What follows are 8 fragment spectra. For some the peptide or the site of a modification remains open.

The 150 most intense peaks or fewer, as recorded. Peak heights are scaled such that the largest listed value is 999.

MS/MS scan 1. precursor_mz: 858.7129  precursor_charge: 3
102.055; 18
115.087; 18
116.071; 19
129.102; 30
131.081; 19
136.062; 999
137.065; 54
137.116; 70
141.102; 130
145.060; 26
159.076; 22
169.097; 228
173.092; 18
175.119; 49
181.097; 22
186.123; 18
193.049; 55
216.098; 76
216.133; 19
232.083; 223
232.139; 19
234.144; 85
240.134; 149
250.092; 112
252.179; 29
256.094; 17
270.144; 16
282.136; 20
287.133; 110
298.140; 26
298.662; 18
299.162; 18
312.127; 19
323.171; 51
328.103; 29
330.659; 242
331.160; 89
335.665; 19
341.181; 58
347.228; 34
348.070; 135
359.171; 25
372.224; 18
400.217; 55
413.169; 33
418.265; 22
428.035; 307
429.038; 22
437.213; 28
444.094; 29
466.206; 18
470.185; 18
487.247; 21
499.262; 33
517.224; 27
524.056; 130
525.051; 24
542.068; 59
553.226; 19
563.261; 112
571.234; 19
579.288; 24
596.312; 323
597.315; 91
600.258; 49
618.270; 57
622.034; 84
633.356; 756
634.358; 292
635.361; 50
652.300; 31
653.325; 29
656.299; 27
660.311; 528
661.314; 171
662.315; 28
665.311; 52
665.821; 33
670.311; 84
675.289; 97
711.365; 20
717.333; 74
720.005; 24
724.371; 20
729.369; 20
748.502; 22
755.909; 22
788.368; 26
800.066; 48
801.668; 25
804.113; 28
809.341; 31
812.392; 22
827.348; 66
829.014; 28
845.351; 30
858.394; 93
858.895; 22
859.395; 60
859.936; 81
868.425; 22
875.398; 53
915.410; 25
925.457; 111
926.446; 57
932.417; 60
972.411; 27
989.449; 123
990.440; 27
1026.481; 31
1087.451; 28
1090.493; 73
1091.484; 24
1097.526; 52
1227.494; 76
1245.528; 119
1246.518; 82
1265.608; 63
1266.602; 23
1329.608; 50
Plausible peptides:
  KSEDGTPAED[Carbamidomethyl]GTPAATGGSQPPSM[Oxidation]GR (confidence 30%)
  KSEDGTPAE[Carbamidomethyl]DGTPAATGGSQPPSM[Oxidation]GR (confidence 5%)
The doubt is over which residue is modified.
Identified fragments (first sequence):
175.119,y1
232.139,y2
466.206,y4
563.261,y5
282.136,y5²⁺
660.311,y6
330.659,y6²⁺
788.368,y7
875.398,y8
932.417,y9
989.449,y10
1090.493,y11
1329.608,y14
665.311,y14²⁺
216.133,b2
173.092,b3²⁺
517.224,b5
618.270,b6
915.410,b9
1087.451,b10
1245.528,b12
499.262,y5-CH4SO
596.312,y6-CH4SO
298.662,y6-CH4SO²⁺
724.371,y7-CH4SO
868.425,y9-CH4SO
972.411,y10-NH3
1097.526,y12-CH4SO
656.299,y14-H2O²⁺
600.258,b6-H2O
1227.494,b12-H2O
216.098,internal-TGG
240.134,internal-PAA
270.144,internal-TPA
287.133,internal-ATGG
298.140,internal-PAE
323.171,internal-QPP
341.181,internal-TPAA
470.185,internal-PAED[Carbamidomethyl]
102.055,immonium E
331.160,y6²⁺ M+1
597.315,y6-CH4SO M+1
661.314,y6 M+1
662.315,y6 M+2

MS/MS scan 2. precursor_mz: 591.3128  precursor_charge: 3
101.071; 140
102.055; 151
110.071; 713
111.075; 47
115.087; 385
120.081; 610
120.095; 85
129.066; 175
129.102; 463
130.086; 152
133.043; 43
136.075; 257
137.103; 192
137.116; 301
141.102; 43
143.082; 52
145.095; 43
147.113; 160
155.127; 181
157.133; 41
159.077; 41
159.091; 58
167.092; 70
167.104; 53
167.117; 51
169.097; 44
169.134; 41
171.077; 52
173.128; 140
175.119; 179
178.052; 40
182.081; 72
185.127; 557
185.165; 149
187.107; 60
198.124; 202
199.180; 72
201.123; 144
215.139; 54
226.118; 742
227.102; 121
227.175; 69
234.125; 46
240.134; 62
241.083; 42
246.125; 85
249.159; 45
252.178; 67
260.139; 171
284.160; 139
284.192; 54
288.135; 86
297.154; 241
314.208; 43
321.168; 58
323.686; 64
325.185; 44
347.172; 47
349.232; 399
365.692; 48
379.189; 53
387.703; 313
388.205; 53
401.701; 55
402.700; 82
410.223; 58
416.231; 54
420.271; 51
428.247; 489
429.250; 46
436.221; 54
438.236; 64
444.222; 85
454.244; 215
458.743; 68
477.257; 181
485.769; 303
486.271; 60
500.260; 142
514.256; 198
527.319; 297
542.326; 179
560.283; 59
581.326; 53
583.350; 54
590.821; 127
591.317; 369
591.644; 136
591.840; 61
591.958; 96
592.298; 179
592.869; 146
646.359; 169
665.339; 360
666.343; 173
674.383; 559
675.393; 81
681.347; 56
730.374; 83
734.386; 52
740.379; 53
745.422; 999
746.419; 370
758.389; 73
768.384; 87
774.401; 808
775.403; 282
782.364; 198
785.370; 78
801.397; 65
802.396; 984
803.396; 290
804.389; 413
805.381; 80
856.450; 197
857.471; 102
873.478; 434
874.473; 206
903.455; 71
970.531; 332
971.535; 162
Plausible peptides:
  TWR[Label:13C(6)15N(4)]PNHPQAFVGSVR[Label:13C(6)15N(4)] (confidence 99%)
Intensity explained: 56%
Cleavages seen: 11 of 14
Order taken from the database: T1-W2, P4-N5, G12-S13
Identified fragments:
185.127,y1
284.192,y2
428.247,y4
527.319,y5
674.383,y6
745.422,y7
873.478,y8
970.531,y9
485.769,y9²⁺
288.135,b2
454.244,b3
665.339,b5
802.396,b6
401.701,b6²⁺
514.256,b8²⁺
167.117,y1-H2O
856.450,y8-NH3
477.257,y9-NH3²⁺
734.386,y13-NH3²⁺
785.370,b6-NH3
260.139,a2
774.401,a6
169.097,internal-SV-H2O
187.107,internal-SV
198.124,internal-PQ-CO
226.118,internal-PQ
297.154,internal-PQA
347.172,internal-QAF
444.222,internal-PQAF
101.071,immonium Q
110.071,immonium H
120.081,immonium F
159.091,immonium W
111.075,immonium H M+1
429.250,y4 M+1
486.271,y9²⁺ M+1
666.343,b5 M+1
675.393,y6 M+1
746.419,y7 M+1
775.403,a6 M+1
803.396,b6 M+1
971.535,y9 M+1

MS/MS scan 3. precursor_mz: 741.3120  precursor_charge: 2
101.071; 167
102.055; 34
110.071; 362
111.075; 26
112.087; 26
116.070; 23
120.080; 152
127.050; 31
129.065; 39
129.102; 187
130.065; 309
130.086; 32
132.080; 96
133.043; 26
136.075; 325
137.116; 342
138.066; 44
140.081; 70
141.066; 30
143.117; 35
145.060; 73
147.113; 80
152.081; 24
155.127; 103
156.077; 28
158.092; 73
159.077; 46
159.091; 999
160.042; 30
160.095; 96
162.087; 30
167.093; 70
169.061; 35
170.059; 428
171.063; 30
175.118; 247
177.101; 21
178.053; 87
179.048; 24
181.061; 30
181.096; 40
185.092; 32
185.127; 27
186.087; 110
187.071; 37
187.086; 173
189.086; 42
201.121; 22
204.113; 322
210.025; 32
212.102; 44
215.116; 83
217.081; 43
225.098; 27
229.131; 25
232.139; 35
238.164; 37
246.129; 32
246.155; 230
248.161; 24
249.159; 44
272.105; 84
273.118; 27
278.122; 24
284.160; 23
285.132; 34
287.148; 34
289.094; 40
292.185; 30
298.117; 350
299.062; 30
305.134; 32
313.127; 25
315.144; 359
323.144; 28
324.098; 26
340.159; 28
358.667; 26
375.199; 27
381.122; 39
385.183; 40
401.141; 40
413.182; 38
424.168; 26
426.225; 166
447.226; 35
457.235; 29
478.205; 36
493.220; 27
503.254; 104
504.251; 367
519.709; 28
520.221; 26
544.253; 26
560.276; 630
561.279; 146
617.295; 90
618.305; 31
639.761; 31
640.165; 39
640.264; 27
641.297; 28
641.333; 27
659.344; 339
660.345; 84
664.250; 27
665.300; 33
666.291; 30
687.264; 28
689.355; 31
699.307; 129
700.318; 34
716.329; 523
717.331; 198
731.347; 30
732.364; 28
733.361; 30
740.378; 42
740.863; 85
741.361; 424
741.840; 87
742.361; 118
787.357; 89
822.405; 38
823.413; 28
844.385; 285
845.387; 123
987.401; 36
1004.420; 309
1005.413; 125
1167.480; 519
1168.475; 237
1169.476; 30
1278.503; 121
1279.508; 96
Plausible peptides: no peptide assigned

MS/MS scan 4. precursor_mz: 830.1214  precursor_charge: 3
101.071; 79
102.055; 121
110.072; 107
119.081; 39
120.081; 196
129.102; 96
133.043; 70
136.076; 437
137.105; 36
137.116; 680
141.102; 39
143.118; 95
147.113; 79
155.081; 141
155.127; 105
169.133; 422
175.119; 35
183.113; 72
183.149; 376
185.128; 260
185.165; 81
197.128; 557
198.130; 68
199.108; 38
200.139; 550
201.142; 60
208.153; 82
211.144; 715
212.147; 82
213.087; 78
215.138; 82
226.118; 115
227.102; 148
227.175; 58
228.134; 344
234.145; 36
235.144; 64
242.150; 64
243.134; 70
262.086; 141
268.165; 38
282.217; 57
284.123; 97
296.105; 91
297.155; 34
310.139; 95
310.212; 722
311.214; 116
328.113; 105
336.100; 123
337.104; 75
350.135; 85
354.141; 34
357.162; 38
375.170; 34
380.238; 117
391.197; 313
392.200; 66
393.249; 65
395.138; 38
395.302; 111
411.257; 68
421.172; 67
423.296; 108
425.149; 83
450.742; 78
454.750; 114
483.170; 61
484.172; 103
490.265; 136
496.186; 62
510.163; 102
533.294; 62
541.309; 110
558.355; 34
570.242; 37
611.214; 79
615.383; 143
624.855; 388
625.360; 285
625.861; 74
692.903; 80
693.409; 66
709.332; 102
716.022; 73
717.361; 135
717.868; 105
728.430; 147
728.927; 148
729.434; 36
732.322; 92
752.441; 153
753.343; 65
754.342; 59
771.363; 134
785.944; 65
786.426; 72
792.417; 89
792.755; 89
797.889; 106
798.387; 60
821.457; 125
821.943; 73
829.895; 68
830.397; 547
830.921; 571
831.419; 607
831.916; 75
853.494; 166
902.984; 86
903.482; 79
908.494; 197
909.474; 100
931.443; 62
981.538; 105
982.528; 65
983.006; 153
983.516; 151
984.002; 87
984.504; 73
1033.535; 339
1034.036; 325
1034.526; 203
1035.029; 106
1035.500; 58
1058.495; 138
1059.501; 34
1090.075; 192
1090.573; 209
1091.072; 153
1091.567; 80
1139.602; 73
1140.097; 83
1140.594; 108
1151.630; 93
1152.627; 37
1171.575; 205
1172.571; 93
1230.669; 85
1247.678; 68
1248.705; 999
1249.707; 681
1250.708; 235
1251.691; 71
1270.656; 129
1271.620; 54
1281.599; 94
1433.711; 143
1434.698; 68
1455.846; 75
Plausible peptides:
  LPVITC[Carbamidomethyl]YADAK[Label:13C(6)15N(2)]PGLQTHGFIIR[Label:13C(6)15N(4)] (confidence 99%)
Intensity explained: 46%
Cleavages seen: 16 of 21
Order taken from the database: L1-P2, P12-L14, F19-I21
Identified fragments:
185.128,y1
558.355,y4
615.383,y5
752.441,y6
853.494,y7
981.538,y8
1248.705,y11
624.855,y11²⁺
692.903,y12²⁺
1455.846,y13
728.430,y13²⁺
785.944,y14²⁺
821.457,y15²⁺
902.984,y16²⁺
983.006,y17²⁺
1033.535,y18²⁺
1090.075,y19²⁺
1139.602,y20²⁺
211.144,b2
310.212,b3
423.296,b4
183.149,a2
282.217,a3
395.302,a4
268.165,internal-PGL
350.135,internal-YAD
375.170,internal-ITC[Carbamidomethyl]
395.138,internal-C[Carbamidomethyl]YA
411.257,internal-PVIT
421.172,internal-YADA
425.149,internal-TC[Carbamidomethyl]Y
496.186,internal-TC[Carbamidomethyl]YA
510.163,internal-C[Carbamidomethyl]YAD
101.071,immonium Q
110.072,immonium H
120.081,immonium F
133.043,immonium C(cam)
136.076,immonium Y
212.147,b2 M+1
311.214,b3 M+1
625.360,y11²⁺ M+1
625.861,y11²⁺ M+2
693.409,y12²⁺ M+1
728.927,y13²⁺ M+1
729.434,y13²⁺ M+2
903.482,y16²⁺ M+1
983.516,y17²⁺ M+1
1034.036,y18²⁺ M+1
1090.573,y19²⁺ M+1
1091.072,y19²⁺ M+2
1091.567,y19²⁺ M+3
1140.097,y20²⁺ M+1
1140.594,y20²⁺ M+2
1249.707,y11 M+1
1250.708,y11 M+2

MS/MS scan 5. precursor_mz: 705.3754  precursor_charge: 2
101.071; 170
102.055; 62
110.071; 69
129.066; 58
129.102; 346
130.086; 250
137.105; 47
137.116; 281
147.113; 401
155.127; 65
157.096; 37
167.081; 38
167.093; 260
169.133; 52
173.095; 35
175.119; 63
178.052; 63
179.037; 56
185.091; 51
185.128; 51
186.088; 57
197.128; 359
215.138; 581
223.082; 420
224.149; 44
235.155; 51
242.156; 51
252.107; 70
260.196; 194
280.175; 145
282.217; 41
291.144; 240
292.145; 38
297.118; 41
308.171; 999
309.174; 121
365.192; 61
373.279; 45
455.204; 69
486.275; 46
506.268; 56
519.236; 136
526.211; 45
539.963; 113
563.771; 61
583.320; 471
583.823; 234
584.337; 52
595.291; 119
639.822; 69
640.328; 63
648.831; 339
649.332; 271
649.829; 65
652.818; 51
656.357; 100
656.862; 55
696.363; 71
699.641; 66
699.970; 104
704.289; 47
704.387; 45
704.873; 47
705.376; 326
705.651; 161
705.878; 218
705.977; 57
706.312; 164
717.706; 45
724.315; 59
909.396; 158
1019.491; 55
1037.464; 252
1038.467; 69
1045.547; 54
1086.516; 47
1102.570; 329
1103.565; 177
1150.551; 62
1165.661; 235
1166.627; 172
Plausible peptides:
  IH[Carbamidomethyl]GTEEGQQILK (confidence 75%)
Identified fragments:
147.113,y1
260.196,y2
373.279,y3
1045.547,y9
1102.570,y10
648.831,y11²⁺
308.171,b2
365.192,b3
595.291,b5
724.315,b6
909.396,b8
455.204,b8²⁺
1037.464,b9
519.236,b9²⁺
1150.551,b10
129.102,y1-H2O
130.086,y1-NH3
639.822,y11-H2O²⁺
280.175,a2
696.363,p-H2O²⁺
705.376,p²⁺
186.088,internal-GQ
252.107,internal-H[Carbamidomethyl]G
101.071,immonium Q
102.055,immonium E
110.071,immonium H
309.174,b2 M+1
640.328,y11-H2O²⁺ M+1
649.332,y11²⁺ M+1
649.829,y11²⁺ M+2
705.878,p²⁺ M+1
1038.467,b9 M+1
1103.565,y10 M+1

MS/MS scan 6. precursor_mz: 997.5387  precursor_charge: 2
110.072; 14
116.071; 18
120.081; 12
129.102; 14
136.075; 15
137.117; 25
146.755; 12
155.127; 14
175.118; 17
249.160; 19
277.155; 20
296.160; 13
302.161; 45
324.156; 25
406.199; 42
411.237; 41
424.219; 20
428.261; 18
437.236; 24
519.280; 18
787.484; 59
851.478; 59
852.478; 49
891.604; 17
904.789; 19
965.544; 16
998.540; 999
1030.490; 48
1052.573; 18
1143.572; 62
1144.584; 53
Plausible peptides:
  LYELLTHC[Carbamidomethyl]IPPEIIM[Oxidation]K[Label:13C(6)15N(2)] (confidence 60%)
Identified fragments:
155.127,y1
302.161,y2
851.478,y7
277.155,b2
406.199,b3
519.280,b4
1030.490,b8
1143.572,b9
137.117,y1-H2O
787.484,y7-CH4SO
249.160,a2
324.156,internal-PPE
437.236,internal-IPPE
110.072,immonium H
136.075,immonium Y
852.478,y7 M+1
1144.584,b9 M+1

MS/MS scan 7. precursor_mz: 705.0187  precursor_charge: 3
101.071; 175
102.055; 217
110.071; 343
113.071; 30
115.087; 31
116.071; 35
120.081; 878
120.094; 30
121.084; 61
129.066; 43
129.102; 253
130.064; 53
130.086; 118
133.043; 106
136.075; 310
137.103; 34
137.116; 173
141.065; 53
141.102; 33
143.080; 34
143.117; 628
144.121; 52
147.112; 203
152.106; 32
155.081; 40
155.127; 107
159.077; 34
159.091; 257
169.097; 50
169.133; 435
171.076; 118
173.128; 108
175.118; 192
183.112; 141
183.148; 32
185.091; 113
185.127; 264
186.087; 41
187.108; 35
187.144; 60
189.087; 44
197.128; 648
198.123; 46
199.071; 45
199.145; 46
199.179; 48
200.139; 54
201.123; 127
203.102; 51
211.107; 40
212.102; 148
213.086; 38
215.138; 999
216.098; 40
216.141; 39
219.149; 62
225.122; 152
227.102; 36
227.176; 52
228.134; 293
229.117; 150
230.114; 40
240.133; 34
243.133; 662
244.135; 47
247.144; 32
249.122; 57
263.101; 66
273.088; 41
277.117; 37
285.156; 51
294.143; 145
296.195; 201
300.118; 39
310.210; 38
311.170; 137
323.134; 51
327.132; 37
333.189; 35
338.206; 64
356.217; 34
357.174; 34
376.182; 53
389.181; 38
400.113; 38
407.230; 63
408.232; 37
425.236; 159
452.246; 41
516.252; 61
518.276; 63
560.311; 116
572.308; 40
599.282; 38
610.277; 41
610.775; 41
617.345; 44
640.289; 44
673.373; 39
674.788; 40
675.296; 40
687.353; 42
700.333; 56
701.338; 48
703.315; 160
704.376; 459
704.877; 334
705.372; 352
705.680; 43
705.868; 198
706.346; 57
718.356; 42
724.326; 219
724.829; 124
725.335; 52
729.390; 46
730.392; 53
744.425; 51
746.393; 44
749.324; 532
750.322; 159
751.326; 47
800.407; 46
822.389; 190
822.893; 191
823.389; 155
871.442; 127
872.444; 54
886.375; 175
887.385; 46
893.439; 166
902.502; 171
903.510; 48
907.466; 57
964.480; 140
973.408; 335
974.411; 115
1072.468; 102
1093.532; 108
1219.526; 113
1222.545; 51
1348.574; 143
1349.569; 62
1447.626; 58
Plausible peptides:
  ELLNPVVEFVSHPS[Formyl]TTC[Carbamidomethyl]R (confidence 45%)
  ELLNPVVEFVSHPSTT[Formyl]C[Carbamidomethyl]R (confidence 20%)
  ELLNPVVEFVSHPST[Formyl]TC[Carbamidomethyl]R (confidence 20%)
The doubt is over which residue is modified.
Identified fragments (first sequence):
175.118,y1
749.324,y6
886.375,y7
973.408,y8
1072.468,y9
1219.526,y10
610.277,y10²⁺
1348.574,y11
674.788,y11²⁺
1447.626,y12
724.326,y12²⁺
822.389,y14²⁺
243.133,b2
356.217,b3
225.122,b2-H2O
338.206,b3-H2O
452.246,b4-H2O
102.055,a1
215.138,a2
296.195,internal-PVV
311.170,internal-NPV
376.182,internal-VEF
425.236,internal-PVVE
110.071,immonium H
120.081,immonium F
133.043,immonium C(cam)
121.084,immonium F M+1
216.141,a2 M+1
244.135,b2 M+1
610.775,y10²⁺ M+1
724.829,y12²⁺ M+1
725.335,y12²⁺ M+2
750.322,y6 M+1
751.326,y6 M+2
822.893,y14²⁺ M+1
823.389,y14²⁺ M+2
887.385,y7 M+1
974.411,y8 M+1
1349.569,y11 M+1

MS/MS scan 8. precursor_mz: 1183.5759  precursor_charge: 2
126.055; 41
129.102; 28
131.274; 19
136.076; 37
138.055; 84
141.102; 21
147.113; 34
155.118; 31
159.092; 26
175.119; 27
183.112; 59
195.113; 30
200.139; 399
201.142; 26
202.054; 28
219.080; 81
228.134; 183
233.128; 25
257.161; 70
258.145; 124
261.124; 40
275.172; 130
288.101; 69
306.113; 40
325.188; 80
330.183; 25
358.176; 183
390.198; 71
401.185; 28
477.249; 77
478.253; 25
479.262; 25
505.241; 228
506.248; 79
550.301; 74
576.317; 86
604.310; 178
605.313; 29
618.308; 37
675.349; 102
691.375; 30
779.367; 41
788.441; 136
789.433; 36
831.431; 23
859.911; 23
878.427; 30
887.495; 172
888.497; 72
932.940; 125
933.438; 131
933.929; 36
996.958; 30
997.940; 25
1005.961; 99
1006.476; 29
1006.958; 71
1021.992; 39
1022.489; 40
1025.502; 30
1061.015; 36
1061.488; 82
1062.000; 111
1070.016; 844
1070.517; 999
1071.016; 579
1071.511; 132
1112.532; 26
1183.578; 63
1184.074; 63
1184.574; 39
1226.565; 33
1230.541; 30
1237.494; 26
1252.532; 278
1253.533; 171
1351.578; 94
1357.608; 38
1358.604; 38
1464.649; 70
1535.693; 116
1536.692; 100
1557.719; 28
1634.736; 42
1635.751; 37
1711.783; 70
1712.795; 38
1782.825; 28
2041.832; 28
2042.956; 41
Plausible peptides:
  NIPPYFVALVPQEEELDDQK + a sodium ion in place of a proton (+21.982 Da) (site open) (confidence 40%)
Identified fragments:
147.113,y1
275.172,y2
390.198,y3
618.308,y5
1252.532,y10
1351.578,y11
1070.016,y18²⁺
228.134,b2
325.188,b3
831.431,b7
129.102,y1-H2O
257.161,y2-H2O
258.145,y2-NH3
1061.015,y18-H2O²⁺
1061.488,y18-NH3²⁺
200.139,a2
1183.578,p²⁺
195.113,internal-PP
233.128,internal-PY-CO
261.124,internal-PY
358.176,internal-PPY
505.241,internal-PPYF
604.310,internal-PPYFV
675.349,internal-PPYFVA
136.076,immonium Y
201.142,a2 M+1
506.248,internal-PPYF M+1
605.313,internal-PPYFV M+1
1070.517,y18²⁺ M+1
1071.016,y18²⁺ M+2
1071.511,y18²⁺ M+3
1184.074,p²⁺ M+1
1184.574,p²⁺ M+2
1253.533,y10 M+1

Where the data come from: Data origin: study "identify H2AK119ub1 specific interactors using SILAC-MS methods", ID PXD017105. The analysed material came from Homo sapiens. Sample conditions: strain: HEK293T; material: nuclear extract pull-down; extract: mononucleosome pull-down, in-gel digest; bait: H2AK119ub1 mononucleosome and unmodified H2A mononucleosome mixed. Enzyme used for proteolysis: trypsin. The instrument in this experiment was Q Exactive; ions were fragmented by HCD.